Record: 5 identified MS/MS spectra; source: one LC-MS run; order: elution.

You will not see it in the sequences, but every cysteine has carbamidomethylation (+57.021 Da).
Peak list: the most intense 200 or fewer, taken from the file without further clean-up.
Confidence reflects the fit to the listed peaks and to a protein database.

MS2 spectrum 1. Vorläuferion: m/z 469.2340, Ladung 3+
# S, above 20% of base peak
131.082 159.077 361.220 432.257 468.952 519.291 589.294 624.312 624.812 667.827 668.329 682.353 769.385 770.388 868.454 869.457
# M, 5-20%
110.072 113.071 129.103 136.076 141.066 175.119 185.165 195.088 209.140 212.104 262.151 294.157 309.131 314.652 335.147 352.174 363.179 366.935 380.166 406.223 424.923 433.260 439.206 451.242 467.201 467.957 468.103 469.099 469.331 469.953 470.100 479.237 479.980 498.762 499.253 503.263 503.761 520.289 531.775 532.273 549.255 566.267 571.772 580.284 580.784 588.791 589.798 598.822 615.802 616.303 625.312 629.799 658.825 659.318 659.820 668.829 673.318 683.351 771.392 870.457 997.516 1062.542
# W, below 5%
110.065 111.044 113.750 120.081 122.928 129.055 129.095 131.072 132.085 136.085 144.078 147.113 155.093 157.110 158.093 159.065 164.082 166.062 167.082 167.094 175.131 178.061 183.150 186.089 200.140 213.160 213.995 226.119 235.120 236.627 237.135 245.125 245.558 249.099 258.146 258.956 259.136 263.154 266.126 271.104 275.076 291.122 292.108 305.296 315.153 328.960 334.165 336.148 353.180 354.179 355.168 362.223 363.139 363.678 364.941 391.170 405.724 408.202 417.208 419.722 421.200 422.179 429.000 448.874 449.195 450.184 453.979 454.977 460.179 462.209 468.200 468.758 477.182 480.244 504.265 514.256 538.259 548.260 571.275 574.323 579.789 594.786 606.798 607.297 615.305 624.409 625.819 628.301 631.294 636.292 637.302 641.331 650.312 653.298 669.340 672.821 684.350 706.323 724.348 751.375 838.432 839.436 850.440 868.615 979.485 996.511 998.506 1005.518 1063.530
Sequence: ASANGHVSYSAVSR, 0.99
Formula: C58H92N20O21 | Intensity explained: 64% | From protein: Poliovirus receptor (PVR, P15151)
Peak identities: 769.385 is y7; 868.454 is y8; 770.388 is y7 M+1; 624.312 is y12^2; 667.827 is y13^2; 519.291 is y5; 131.082 is a2; 624.812 is y12^2 M+1; 159.077 is b2; 668.329 is y13^2 M+1; 869.457 is y8 M+1; 682.353 is y6; 432.257 is y4; 589.294 is y11^2 M+1; 361.220 is y3; 110.072 is imm(H); 588.791 is y11^2; 503.263 is y9^2; 262.151 is y2; 136.076 is imm(Y); 503.761 is y9^2 M+1; 380.166 is internal ANGH; 625.312 is y12^2 M+2; 615.802 is y12-17^2; 771.392 is y7 M+2; 520.289 is y5 M+1; 668.829 is y13^2 M+2; 175.119 is y1; 658.825 is y13-18^2; 683.351 is y6 M+1; 309.131 is internal NGH; 195.088 is internal GH; 659.318 is y13-17^2; 580.284 is y11-17^2; 870.457 is y8 M+2; 616.303 is y12-17^2 M+1; 531.775 is y10^2; 212.104 is b3-18; 532.273 is y10^2 M+1; 141.066 is b2-18; 433.260 is y4 M+1; 580.784 is y11-17^2 M+1; 209.140 is internal HV-28; 1062.542 is y10; 294.157 is internal GHV; 589.798 is y11^2 M+2; 659.820 is y13-17^2 M+1; 1005.518 is y9; 237.135 is internal HV; 751.375 is y7-18; 245.125 is y2-17; 615.305 is y12-18^2; 362.223 is y3 M+1; 504.265 is y9^2 M+2; 408.202 is internal NGHV; 637.302 is b7; 706.323 is b8-18; 850.440 is y8-18; 625.819 is y12^2 M+3; 258.146 is internal SAV; 724.348 is b8; 579.789 is y11-18^2; 684.350 is y6 M+2; 263.154 is y2 M+1; 186.089 is internal AN; 158.093 is y1-17; 167.094 is internal GH-28; 132.085 is a2 M+1; 157.110 is y1-18

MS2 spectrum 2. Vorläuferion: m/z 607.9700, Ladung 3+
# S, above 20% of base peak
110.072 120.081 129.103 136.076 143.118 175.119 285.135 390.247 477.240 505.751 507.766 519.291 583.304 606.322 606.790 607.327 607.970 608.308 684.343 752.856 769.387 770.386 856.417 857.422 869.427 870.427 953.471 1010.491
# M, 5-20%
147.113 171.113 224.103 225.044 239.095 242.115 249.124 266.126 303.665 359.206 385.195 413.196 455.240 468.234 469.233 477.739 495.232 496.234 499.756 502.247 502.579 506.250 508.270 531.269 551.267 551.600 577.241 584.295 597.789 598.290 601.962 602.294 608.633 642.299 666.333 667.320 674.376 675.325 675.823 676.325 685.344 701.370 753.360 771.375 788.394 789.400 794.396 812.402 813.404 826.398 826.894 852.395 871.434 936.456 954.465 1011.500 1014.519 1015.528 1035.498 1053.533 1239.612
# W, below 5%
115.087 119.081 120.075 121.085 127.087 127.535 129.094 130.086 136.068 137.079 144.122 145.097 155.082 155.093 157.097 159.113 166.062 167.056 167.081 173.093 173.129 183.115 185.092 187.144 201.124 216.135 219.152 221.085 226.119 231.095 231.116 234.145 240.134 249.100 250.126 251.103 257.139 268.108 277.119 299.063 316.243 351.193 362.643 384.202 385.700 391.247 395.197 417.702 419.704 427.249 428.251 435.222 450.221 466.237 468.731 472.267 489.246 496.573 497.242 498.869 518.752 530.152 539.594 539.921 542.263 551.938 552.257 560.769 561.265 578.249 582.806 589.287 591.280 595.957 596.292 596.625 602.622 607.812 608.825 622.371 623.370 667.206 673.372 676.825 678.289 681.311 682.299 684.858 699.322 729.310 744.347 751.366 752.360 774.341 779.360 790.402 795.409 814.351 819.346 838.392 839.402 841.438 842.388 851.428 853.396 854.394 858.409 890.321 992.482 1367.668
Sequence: AVFHQTQGPSYSESKR, 0.99
Formula: C79H120N24O26 | Intensity explained: 71% | From protein: Poliovirus receptor (PVR, P15151)
Peak identities: 606.322 is y5; 856.417 is y7; 769.387 is y6; 869.427 is b8; 1010.491 is y9; 607.327 is y5 M+1; 608.308 is parent^3 M+1; 477.240 is y8^2; 143.118 is a2; 953.471 is y8; 136.076 is imm(Y); 505.751 is y9^2; 684.343 is b6; 770.386 is y6 M+1; 519.291 is y4; 120.081 is imm(F); 175.119 is y1; 285.135 is internal FH; 607.970 is parent^3; 390.247 is y3; 857.422 is y7 M+1; 583.304 is b5; 870.427 is b8 M+1; 752.856 is y13^2; 110.072 is imm(H); 477.739 is y8^2 M+1; 506.250 is y9^2 M+1; 826.894 is y14^2 M+1; 551.267 is y14^3; 1011.500 is y9 M+1; 812.402 is b7; 826.398 is y14^2; 171.113 is b2; 954.465 is y8 M+1; 455.240 is b4; 753.360 is y13^2 M+1; 675.823 is y12-17^2; 666.333 is b6-18; 468.234 is y8-18^2; 685.344 is b6 M+1; 676.325 is y12-17^2 M+1; 266.126 is internal HQ; 813.404 is b7 M+1; 303.665 is y5^2; 502.247 is y13^3; 551.600 is y14^3 M+1; 667.320 is b6-17; 675.325 is y12-18^2; 1035.498 is b10-18; 413.196 is internal FHQ; 852.395 is b8-17; 502.579 is y13^3 M+1; 602.294 is parent-17^3; 794.396 is b7-18; 385.195 is y6^2; 242.115 is internal GPS; 871.434 is b8 M+2; 601.962 is parent-18^3; 495.232 is internal HQTQ; 1239.612 is y11; 224.103 is internal GPS-18; 419.704 is y7-18^2; 561.265 is y10-17^2; 435.222 is b8^2; 851.428 is b8-18; 257.139 is internal FH-28; 992.482 is y9-18; 468.731 is y8-18^2 M+1; 427.249 is a4; 127.087 is internal GP-28; 391.247 is y3 M+1; 157.097 is internal PS-28; 384.202 is internal VFH; 752.360 is y6-17; 841.438 is a8; 385.700 is y6^2 M+1; 744.347 is y13-17^2; 560.769 is y10-18^2; 551.938 is y14^3 M+2; 751.366 is y6-18; 185.092 is internal PS; 155.082 is internal GP; 839.402 is y7-17; 518.752 is b10-17^2; 1367.668 is y12; 676.825 is y12-17^2 M+2; 216.135 is internal SK; 121.085 is imm(F) M+1; 853.396 is b8-17 M+1; 251.103 is internal SY; 144.122 is a2 M+1; 137.079 is imm(Y) M+1; 167.081 is internal PS-18

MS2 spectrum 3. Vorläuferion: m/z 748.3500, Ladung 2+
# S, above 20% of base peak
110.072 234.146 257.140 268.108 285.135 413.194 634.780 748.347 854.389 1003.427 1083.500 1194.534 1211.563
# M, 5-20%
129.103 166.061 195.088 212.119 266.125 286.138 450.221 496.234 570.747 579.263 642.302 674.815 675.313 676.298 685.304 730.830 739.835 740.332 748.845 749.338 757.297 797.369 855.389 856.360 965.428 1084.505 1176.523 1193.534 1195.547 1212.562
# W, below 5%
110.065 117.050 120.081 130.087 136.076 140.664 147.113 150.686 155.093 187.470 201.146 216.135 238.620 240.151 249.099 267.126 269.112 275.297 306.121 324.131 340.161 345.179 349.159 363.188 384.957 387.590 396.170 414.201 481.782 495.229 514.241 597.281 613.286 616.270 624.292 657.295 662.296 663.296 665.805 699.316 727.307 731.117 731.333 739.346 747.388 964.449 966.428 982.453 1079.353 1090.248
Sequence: FHQTQGPSYSESK, 0.99
Formula: C65H94N18O23 | Intensity explained: 69% | From protein: Poliovirus receptor (PVR, P15151)
Peak identities: 285.135 is b2; 110.072 is imm(H); 413.194 is b3; 854.389 is y8; 748.347 is parent^2; 1194.534 is y11-17; 1083.500 is y10; 234.146 is y2; 1211.563 is y11; 257.140 is a2; 674.815 is y12^2; 797.369 is y7; 1084.505 is y10 M+1; 286.138 is b2 M+1; 965.428 is y9-17; 675.313 is y12^2 M+1; 740.332 is parent-17^2 M+1; 748.845 is parent^2 M+1; 1212.562 is y11 M+1; 1195.547 is y11-17 M+1; 739.835 is parent-17^2; 266.125 is internal HQ; 1193.534 is y11-18; 450.221 is y4; 642.302 is b5; 855.389 is y8 M+1; 129.103 is y1-18; 496.234 is b4-18; 982.453 is y9; 966.428 is y9-17 M+1; 345.179 is y3-18; 414.201 is b3 M+1; 624.292 is b5-18; 739.346 is parent-18^2; 613.286 is y5; 665.805 is y12-18^2; 514.241 is b4; 136.076 is imm(Y); 964.449 is y9-18; 147.113 is y1; 495.229 is internal HQTQ; 699.316 is b6; 396.170 is b3-17; 363.188 is y3; 597.281 is y11-18^2; 130.087 is y1-17; 120.081 is imm(F); 267.126 is internal HQ M+1; 216.135 is y2-18

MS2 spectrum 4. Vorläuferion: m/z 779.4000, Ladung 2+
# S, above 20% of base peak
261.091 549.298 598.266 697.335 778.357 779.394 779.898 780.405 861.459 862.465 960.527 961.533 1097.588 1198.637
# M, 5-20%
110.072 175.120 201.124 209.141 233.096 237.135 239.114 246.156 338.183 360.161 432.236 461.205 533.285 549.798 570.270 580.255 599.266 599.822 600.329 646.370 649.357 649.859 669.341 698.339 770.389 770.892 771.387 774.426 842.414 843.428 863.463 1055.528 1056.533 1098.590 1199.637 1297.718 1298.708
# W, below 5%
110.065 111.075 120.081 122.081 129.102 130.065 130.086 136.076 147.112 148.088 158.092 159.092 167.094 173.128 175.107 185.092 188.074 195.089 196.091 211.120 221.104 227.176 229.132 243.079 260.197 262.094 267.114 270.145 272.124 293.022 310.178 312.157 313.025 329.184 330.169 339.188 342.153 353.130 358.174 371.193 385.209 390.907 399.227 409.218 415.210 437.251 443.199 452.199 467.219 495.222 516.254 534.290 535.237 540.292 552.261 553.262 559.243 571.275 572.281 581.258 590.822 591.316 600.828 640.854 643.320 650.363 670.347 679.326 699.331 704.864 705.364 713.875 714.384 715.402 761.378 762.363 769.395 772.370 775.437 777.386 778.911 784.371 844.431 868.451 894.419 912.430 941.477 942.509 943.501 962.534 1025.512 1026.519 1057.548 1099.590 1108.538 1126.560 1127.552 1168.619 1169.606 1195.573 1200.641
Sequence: MEVTHVSQLTWAR, 0.99
Formula: C68H108N20O20S | Intensity explained: 83% | From protein: Poliovirus receptor (PVR, P15151)
Peak identities: 861.459 is y7; 779.394 is parent^2; 779.898 is parent^2 M+1; 960.527 is y8; 862.465 is y7 M+1; 261.091 is b2; 1097.588 is y9; 961.533 is y8 M+1; 549.298 is y9^2; 780.405 is parent^2 M+2; 1198.637 is y10; 598.266 is b5; 697.335 is b6; 599.822 is y10^2; 110.072 is imm(H); 175.120 is y1; 1098.590 is y9 M+1; 549.798 is y9^2 M+1; 649.357 is y11^2; 580.255 is b5-18; 360.161 is b3; 570.270 is a5; 233.096 is a2; 646.370 is y5; 239.114 is internal TH; 338.183 is internal VTH; 533.285 is y4; 1199.637 is y10 M+1; 774.426 is y6; 770.389 is parent-18^2; 600.329 is y10^2 M+1; 669.341 is a6; 698.339 is b6 M+1; 770.892 is parent-18^2 M+1; 863.463 is y7 M+2; 237.135 is internal HV; 432.236 is y3; 201.124 is internal VT; 209.141 is internal HV-28; 599.266 is b5 M+1; 649.859 is y11^2 M+1; 461.205 is b4; 246.156 is y2; 962.534 is y8 M+2; 713.875 is y12^2; 1099.590 is y9 M+2; 159.092 is imm(W); 443.199 is b4-18; 943.501 is y8-17; 571.275 is a5 M+1; 437.251 is internal VTHV; 912.430 is b8; 534.290 is y4 M+1; 670.347 is a6 M+1; 581.258 is b5-18 M+1; 1200.641 is y10 M+2; 1025.512 is b9; 679.326 is b6-18; 415.210 is y3-17; 1126.560 is b10; 1026.519 is b9 M+1; 784.371 is b7; 262.094 is b2 M+1; 211.120 is internal TH-28; 894.419 is b8-18; 329.184 is internal SQL; 572.281 is a5 M+2; 312.157 is internal EVT-18; 600.828 is y10^2 M+2; 229.132 is y2-17; 540.292 is y9-18^2; 650.363 is y11^2 M+2; 158.092 is y1-17; 243.079 is b2-18; 173.128 is internal VT-28; 590.822 is y10-18^2; 330.169 is internal EVT; 339.188 is internal VTH M+1; 221.104 is internal TH-18; 516.254 is y4-17; 342.153 is b3-18; 111.075 is imm(H) M+1

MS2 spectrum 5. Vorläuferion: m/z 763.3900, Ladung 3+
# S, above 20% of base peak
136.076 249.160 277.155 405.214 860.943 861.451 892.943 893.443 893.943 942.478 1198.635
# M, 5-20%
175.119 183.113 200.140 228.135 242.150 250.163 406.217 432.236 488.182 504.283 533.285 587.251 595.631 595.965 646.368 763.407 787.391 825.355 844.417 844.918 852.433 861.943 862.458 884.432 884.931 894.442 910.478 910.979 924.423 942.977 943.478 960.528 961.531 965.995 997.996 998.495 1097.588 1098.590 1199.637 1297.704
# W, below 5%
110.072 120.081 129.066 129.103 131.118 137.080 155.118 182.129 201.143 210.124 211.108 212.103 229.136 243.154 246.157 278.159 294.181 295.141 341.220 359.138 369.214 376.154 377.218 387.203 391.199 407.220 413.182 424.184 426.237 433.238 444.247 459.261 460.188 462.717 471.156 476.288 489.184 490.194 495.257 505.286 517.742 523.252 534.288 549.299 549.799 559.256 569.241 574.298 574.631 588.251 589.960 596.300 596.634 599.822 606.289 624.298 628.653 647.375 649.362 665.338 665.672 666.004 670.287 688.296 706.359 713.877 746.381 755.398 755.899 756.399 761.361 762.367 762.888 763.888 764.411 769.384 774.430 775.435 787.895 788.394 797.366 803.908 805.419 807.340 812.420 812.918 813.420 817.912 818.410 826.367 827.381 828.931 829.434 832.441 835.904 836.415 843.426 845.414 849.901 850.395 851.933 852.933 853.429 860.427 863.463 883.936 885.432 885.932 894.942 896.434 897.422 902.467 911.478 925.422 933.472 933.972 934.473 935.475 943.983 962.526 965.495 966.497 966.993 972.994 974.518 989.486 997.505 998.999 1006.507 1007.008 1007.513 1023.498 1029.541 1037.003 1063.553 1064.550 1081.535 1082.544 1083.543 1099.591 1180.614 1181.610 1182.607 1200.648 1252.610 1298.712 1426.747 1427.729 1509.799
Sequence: YLQVPNM[Oxidation]EVTHVSQLTWAR, 0.99
Formula: C102H158N28O30S | Intensity explained: 78% | From protein: Poliovirus receptor (PVR, P15151)
Peak identities: 892.943 is y15^2; 893.443 is y15^2 M+1; 861.451 is y15-64^2 M+1; 860.943 is y15-64^2; 405.214 is b3; 249.160 is a2; 893.943 is y15^2 M+2; 136.076 is imm(Y); 1198.635 is y10; 277.155 is b2; 942.478 is y16^2; 1097.588 is y9; 942.977 is y16^2 M+1; 960.528 is y8; 200.140 is internal QV-28; 997.996 is y17-17^2; 1199.637 is y10 M+1; 1098.590 is y9 M+1; 998.495 is y17-17^2 M+1; 894.442 is y15^2 M+3; 242.150 is internal LQ; 406.217 is b3 M+1; 910.979 is y16-64^2 M+1; 884.432 is y15-17^2; 910.478 is y16-64^2; 533.285 is y4; 228.135 is internal QV; 488.182 is internal PNM[Oxidation]E; 844.417 is y14^2; 587.251 is internal PNM[Oxidation]EV; 943.478 is y16^2 M+2; 175.119 is y1; 961.531 is y8 M+1; 504.283 is b4; 1297.704 is y11; 250.163 is a2 M+1; 844.918 is y14^2 M+1; 646.368 is y5; 787.391 is y13^2; 884.931 is y15-17^2 M+1; 432.236 is y3; 212.103 is internal PN; 774.430 is y6; 359.138 is internal PNM[Oxidation]; 883.936 is y15-18^2; 1426.747 is y12; 1298.712 is y11 M+1; 476.288 is a4; 998.999 is y17-17^2 M+2; 755.398 is y13-64^2; 997.505 is y17-18^2; 787.895 is y13^2 M+1; 911.478 is y16-64^2 M+2; 812.420 is y14-64^2; 1200.648 is y10 M+2; 246.157 is y2; 812.918 is y14-64^2 M+1; 885.432 is y15-17^2 M+2; 278.159 is b2 M+1; 1007.008 is y17^2 M+1; 341.220 is internal LQV; 110.072 is imm(H); 688.296 is internal PNM[Oxidation]EVT; 788.394 is y13^2 M+2; 1006.507 is y17^2; 549.299 is y9^2; 1099.591 is y9 M+2; 933.972 is y16-17^2; 934.473 is y16-17^2 M+1; 137.080 is imm(Y) M+1; 845.414 is y14^2 M+2; 943.983 is y16^2 M+3; 534.288 is y4 M+1; 377.218 is a3; 775.435 is y6 M+1; 755.899 is y13-64^2 M+1; 713.877 is y12^2; 588.251 is internal PNM[Oxidation]EV M+1; 962.526 is y8 M+2; 835.904 is y14-17^2; 933.472 is y16-18^2; 647.375 is y5 M+1; 649.362 is y11^2; 599.822 is y10^2; 376.154 is internal M[Oxidation]EV; 433.238 is y3 M+1; 505.286 is b4 M+1; 489.184 is internal PNM[Oxidation]E M+1; 756.399 is y13-64^2 M+2; 1007.513 is y17^2 M+2; 387.203 is b3-18; 407.220 is b3 M+2; 490.194 is internal NM[Oxidation]EV; 813.420 is y14-64^2 M+2; 885.932 is y15-17^2 M+3; 201.143 is internal QV-28 M+1; 628.653 is y16^3; 243.154 is internal LQ M+1; 549.799 is y9^2 M+1; 229.136 is internal QV M+1

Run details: The biological source of the sample is Homo sapiens. Fragmentation type: HCD.